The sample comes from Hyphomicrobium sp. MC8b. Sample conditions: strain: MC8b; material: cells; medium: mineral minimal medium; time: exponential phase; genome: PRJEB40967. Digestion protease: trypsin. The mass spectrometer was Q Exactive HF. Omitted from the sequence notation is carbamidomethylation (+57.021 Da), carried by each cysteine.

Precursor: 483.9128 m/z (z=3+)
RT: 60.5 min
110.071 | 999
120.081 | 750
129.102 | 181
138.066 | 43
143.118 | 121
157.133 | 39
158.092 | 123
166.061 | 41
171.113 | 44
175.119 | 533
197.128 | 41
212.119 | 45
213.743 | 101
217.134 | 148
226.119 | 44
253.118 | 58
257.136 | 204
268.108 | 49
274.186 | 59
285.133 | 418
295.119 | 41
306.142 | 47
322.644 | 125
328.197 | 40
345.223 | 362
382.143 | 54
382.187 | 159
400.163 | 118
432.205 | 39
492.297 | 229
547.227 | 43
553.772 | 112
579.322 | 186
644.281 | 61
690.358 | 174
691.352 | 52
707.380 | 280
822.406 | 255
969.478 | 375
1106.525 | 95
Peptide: VPFHFDQSFAVR
How sure: 99%
Not ruled out: none
Precursor error: -2.4 ppm
Share of listed intensity explained: 81%
Cleavages seen: 9 of 11
Measured neutral mass: 1448.717 Da
Stretches of unproven order: V1-P2, S8-F9
Matched peaks:
* 175.12 = y1
* 274.19 = y2
* 345.22 = y3
* 579.32 = y5
* 707.38 = y6
* 822.41 = y7
* 969.48 = y8
* 1106.53 = y9
* 553.77 = y9^2
* 197.13 = b2
* 158.09 = y1-NH3
* 328.20 = y3-NH3
* 690.36 = y6-NH3
* 143.12 = AV-CO internal
* 171.11 = AV internal
* 257.14 = FH-CO internal
* 285.13 = FH internal
* 306.14 = SFA internal
* 382.19 = PFH internal
* 400.16 = HFD internal
* 547.23 = FHFD internal
* 644.28 = PFHFD internal
* 110.07 = immonium H
* 120.08 = immonium F